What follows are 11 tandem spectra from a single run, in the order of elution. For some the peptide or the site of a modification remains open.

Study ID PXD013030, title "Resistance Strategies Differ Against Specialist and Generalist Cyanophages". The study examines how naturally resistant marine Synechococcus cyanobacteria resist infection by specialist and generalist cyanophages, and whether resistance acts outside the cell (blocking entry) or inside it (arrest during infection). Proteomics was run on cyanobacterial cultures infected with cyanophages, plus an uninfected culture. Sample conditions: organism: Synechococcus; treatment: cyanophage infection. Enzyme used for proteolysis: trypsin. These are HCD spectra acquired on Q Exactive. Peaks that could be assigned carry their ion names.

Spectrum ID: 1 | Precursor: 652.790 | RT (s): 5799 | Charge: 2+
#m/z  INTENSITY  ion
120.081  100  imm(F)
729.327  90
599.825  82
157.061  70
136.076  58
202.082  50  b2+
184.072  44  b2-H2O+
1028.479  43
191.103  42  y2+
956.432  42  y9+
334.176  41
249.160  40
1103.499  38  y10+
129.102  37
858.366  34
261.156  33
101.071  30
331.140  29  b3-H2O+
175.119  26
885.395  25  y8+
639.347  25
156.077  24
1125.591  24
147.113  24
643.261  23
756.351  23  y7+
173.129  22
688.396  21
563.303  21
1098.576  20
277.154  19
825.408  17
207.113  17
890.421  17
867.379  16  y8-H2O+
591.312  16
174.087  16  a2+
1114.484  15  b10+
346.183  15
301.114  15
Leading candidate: (cam)-GSFAELHEGETA
Estimated probability: 0.70
Measured neutral mass: 1303.565 Da

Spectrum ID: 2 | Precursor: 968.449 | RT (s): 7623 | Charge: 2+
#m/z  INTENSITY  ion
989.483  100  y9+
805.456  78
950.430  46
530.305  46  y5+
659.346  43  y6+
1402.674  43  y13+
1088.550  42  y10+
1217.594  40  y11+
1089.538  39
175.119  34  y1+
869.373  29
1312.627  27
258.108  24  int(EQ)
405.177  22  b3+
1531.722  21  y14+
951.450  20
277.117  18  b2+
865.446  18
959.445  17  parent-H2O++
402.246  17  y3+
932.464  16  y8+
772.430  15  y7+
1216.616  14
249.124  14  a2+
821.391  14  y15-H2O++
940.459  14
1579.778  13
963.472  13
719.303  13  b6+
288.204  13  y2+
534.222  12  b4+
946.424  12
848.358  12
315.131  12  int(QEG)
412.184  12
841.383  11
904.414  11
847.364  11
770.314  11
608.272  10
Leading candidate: FEQEGQQ(deam)VGC(cam)IEGANLR
Estimated probability: 0.80
Measured neutral mass: 1934.883 Da

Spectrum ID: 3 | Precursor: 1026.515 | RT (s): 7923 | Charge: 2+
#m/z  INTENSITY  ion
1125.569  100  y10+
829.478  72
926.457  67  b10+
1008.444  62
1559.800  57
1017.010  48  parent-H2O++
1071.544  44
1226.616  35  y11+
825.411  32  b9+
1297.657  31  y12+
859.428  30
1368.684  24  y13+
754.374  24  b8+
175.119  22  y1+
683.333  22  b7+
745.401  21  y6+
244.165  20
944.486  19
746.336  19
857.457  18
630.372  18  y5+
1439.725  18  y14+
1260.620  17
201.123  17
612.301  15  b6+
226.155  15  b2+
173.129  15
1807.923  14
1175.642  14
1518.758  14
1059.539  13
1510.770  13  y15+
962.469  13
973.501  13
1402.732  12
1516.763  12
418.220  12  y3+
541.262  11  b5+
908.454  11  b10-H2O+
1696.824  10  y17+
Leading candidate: KPEGEAAAATPPADDLVWGR isolated at M+1
Estimated probability: 0.99
PTMs: none | Elemental formula: C90H139N25O30 | Share of listed intensity explained: 53% | Measured neutral mass: 2051.015 Da (M+1 peak) | Order not shown by the fragments: K1-P2, G4-E5, P11-D14, L16-V17, W18-G19

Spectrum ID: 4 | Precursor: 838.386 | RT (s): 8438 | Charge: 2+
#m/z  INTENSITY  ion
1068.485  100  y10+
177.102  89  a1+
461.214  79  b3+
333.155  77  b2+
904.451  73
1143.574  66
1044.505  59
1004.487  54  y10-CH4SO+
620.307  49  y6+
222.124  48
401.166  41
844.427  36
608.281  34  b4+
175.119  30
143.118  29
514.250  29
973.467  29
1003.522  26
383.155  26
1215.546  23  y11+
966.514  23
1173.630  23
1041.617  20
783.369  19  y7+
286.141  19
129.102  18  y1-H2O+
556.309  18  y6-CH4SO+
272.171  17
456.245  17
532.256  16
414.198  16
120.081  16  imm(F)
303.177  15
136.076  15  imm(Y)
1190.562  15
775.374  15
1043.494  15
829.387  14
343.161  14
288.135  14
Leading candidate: (cam)-FQQFPGMYPTM(ox)AGK
Estimated probability: 0.40
Measured neutral mass: 1674.757 Da

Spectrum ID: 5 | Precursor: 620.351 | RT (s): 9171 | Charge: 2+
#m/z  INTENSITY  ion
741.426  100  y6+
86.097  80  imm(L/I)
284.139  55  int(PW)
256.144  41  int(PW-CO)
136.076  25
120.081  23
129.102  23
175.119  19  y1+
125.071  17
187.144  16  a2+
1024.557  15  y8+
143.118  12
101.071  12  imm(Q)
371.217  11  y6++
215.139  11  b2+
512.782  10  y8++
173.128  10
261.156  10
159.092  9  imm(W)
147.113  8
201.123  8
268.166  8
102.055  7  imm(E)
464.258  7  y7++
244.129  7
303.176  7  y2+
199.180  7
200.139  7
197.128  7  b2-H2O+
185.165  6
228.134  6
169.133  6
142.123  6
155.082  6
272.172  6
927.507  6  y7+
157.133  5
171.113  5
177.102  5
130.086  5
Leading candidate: LTPWPVIEQR isolated at M+1
Estimated probability: 0.99
PTMs: none | Elemental formula: C58H91N15O15 | Share of listed intensity explained: 65% | Measured neutral mass: 1238.687 Da (M+1 peak) | Order not shown by the fragments: L1-T2, P5-E8

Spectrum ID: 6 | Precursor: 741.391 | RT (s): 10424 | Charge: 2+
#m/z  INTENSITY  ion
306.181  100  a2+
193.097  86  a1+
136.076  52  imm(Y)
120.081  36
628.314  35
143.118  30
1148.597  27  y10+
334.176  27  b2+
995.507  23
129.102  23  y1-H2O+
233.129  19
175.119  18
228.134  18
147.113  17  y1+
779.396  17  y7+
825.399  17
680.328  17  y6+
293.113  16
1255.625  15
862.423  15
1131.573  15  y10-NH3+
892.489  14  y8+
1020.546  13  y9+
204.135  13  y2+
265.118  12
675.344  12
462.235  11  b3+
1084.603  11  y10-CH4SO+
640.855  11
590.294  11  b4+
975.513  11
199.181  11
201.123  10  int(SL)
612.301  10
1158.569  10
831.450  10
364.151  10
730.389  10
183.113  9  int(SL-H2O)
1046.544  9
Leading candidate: (cam)-YLQQLVM(ox)ESLGK
Estimated probability: 0.65
Measured neutral mass: 1480.767 Da

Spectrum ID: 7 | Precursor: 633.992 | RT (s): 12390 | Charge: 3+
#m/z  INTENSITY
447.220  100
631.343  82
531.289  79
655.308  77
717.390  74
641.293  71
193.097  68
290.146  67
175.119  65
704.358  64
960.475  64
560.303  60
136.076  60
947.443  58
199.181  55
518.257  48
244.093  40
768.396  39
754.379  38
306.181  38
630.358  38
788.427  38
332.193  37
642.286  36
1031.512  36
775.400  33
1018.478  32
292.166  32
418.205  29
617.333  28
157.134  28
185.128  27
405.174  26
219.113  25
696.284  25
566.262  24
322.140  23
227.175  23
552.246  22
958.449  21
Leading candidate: no confident match
Measured neutral mass: 1898.954 Da

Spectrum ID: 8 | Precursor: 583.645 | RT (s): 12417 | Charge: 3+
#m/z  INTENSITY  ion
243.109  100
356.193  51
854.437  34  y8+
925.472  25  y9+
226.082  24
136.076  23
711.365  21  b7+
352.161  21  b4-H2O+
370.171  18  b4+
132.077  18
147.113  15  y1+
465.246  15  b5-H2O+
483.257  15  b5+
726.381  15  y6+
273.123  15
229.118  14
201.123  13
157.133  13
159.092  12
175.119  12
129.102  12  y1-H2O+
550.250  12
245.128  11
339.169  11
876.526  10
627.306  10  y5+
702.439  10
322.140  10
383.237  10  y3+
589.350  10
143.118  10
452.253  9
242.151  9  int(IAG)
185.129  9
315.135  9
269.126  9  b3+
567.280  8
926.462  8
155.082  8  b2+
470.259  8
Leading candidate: (+26)-AGNTLLDIAGAVEDHVK
Estimated probability: 0.90
PTMs: an acetaldehyde adduct on the N-terminus | Share of listed intensity explained: 36% | Measured neutral mass: 1747.913 Da | Order not shown by the fragments: A1-G2, L6-D7, G10-A11, E13-D14, H15-V16

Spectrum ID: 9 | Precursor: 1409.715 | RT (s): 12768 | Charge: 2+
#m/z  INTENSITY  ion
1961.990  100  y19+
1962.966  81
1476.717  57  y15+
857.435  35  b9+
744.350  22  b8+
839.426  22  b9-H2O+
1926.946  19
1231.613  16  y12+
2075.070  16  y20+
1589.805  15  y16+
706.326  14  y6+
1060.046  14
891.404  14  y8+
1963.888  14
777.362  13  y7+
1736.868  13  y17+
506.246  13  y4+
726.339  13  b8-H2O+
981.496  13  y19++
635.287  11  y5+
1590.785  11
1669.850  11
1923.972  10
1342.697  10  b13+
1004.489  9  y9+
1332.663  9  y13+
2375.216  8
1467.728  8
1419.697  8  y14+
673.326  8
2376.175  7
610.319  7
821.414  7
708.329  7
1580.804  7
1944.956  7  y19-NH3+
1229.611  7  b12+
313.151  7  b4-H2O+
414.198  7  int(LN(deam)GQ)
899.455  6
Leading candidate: TASALN(deam)GQLPQFIGSTGGLLNAAETEEK
Estimated probability: 0.90
PTMs: deamidation on N6 | Elemental formula: C121H196N32O45 | Share of listed intensity explained: 67% | Measured neutral mass: 2817.415 Da | Order not shown by the fragments: T1-Q8, P10-Q11, G17-L19, T25-K28

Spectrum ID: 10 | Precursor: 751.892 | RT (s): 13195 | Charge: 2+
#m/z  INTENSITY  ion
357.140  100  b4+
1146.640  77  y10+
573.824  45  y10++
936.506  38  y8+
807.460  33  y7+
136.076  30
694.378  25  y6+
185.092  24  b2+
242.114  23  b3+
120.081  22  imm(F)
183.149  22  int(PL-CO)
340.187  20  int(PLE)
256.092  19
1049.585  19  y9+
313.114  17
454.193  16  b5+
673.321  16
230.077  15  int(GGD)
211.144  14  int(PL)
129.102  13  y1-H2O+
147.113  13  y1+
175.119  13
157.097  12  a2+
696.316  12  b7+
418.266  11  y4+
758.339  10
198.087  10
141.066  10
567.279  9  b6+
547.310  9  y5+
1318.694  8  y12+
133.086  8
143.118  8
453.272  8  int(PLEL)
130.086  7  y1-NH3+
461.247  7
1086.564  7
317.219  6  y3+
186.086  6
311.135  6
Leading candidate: (+26)-TGGDPLELFETAVK
Estimated probability: 0.90
PTMs: an acetaldehyde adduct on the N-terminus | Share of listed intensity explained: 78% | Measured neutral mass: 1501.769 Da | Order not shown by the fragments: T1-G2, A12-V13

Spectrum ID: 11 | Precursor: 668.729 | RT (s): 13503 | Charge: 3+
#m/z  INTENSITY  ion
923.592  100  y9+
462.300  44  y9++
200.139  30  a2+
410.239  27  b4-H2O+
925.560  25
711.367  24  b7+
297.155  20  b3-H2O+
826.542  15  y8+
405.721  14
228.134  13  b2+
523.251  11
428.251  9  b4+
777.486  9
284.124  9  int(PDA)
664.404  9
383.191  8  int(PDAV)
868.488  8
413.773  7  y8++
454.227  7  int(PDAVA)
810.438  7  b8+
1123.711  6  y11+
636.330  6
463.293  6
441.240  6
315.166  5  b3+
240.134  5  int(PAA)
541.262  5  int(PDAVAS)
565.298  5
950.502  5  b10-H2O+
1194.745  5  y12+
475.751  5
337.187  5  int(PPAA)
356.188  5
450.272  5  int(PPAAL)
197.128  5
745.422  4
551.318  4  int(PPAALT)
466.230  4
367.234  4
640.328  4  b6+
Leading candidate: (cam)-AVSIPDAVASLPPAALTLLK
Estimated probability: 0.35
Measured neutral mass: 2003.165 Da